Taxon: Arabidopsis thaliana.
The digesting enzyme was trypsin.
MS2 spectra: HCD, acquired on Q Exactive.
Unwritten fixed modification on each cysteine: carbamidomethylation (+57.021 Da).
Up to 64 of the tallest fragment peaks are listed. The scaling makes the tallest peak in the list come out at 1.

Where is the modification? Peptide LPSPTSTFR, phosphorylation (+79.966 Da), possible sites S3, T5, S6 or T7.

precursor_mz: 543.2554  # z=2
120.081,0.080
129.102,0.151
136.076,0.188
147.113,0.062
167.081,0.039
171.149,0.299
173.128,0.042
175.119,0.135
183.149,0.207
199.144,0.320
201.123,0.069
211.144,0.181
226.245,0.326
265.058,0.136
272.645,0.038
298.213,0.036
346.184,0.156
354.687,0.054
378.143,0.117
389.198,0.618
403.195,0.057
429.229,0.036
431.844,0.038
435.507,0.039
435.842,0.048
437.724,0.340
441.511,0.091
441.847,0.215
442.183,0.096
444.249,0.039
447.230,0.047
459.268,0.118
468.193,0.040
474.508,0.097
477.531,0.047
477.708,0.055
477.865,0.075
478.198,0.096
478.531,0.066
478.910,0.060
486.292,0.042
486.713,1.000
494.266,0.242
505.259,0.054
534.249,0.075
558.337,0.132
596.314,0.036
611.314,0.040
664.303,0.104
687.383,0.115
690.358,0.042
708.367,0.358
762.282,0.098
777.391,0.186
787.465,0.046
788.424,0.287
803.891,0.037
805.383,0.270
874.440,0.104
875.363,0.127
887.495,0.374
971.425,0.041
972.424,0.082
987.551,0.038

LPS(+79.97)PTSTFR, modified at S3. Take y6++ at 354.687, b3+ at 378.143 and y6+ at 708.367: this evidence fits S3 and not T5. Ion evidence (y6++ at 354.687, b3+ at 378.143 and y6+ at 708.367) fits S3, not S6. S3 fits y6++ at 354.687, b3+ at 378.143 and y6+ at 708.367; the alternative, T7, fails to.

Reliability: 99%
Peak labels:
120.081	immonium F
175.119	y1+
183.149	a2+
211.144	b2+
265.058	internal-PS(+79.97)
354.687	y6++
378.143	b3+
389.198	y7-H3PO4++
437.724	y8-H3PO4++
477.708	y8-H2O++
478.198	y8-NH3++
486.713	y8++
494.266	parent-H3PO4++
534.249	parent-H2O++
611.314	y5+
690.358	y6-H2O+
708.367	y6+
777.391	y7-H3PO4+
874.440	y8-H3PO4+
875.363	y7+
972.424	y8+